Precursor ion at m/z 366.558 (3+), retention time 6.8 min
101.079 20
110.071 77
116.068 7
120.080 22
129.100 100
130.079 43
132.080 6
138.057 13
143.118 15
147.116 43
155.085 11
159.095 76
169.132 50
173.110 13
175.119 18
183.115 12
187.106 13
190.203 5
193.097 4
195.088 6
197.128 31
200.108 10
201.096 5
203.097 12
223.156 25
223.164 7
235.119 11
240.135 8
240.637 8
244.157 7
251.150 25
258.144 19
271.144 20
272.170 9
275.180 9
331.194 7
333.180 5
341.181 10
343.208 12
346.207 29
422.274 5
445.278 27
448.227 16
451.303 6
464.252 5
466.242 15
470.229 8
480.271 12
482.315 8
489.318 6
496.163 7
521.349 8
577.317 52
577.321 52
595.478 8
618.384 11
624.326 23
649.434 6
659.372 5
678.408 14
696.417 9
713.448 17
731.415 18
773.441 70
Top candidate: KPVPVPHAPR - 99%
Modifications: none; Explained intensity: 22%; Bond coverage: 7 of 9; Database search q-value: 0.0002; Precursor neutral mass: 1096.652 Da
Peaks accounted for:
110.071,imm. H
773.441,y(7)
577.321,y(5)
175.119,y(1)
343.208,y(3)
480.271,y(4)
272.170,y(2)
521.349,b(5)
240.637,y(4)^2
422.274,b(4)

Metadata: Digestion enzyme: trypsin.